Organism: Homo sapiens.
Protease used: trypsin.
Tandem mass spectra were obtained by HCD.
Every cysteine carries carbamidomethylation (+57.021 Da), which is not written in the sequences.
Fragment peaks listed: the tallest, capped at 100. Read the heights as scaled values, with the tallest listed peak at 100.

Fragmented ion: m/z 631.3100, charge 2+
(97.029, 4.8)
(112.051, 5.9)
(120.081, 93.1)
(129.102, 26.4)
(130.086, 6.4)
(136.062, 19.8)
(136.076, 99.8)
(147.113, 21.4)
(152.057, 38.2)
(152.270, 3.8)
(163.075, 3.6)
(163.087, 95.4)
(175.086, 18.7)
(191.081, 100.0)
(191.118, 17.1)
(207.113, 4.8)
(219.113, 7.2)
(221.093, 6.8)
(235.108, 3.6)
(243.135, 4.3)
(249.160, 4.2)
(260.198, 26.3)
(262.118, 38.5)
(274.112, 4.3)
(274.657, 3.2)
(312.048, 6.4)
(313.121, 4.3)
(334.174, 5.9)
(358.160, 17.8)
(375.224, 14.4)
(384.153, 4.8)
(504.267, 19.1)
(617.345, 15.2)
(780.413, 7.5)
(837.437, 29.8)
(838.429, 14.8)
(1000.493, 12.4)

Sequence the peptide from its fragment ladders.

Precursor m/z 631.3100, charge 2+, neutral mass 1260.605 Da.

Take water plus a proton (19.018) as the start and read the y series from the C-terminus:
y1 147.113: +128.095 = K
y2 260.198: +113.085 = L/I
y3 375.224: +115.026 = D
y4 504.267: +129.043 = E
y5 617.345: +113.078 = L/I
y6 780.413: +163.068 = Y
y7 837.437: +57.024 = G
y8 1000.493: +163.056 = Y
The last y ion falls 261.12 short of MH+, which corresponds to a gap, perhaps F + N

b series, read from the N-terminus, beginning at a proton (1.007):
b1 191.081: +190.074 = F with the terminal +43.01
b2 262.118: +71.037 = A

(carb)-FAYGYIEDLK matches; calculated mass 1260.603 Da. The mass differences alone cannot distinguish L from I.

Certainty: 99%
Fragment assignments:
191.081,b1
136.076,imm. Y
163.087,a1
120.081,imm. F
262.118,b2
837.437,y7
129.102,y1-H2O
260.198,y2
147.113,y1
504.267,y4
358.160,internal-IED
617.345,y5
375.224,y3
1000.493,y8
780.413,y6
221.093,internal-YG
130.086,y1-NH3
334.174,internal-GYI
207.113,internal-AY-CO
384.153,internal-YGY
243.135,internal-IE
235.108,internal-AY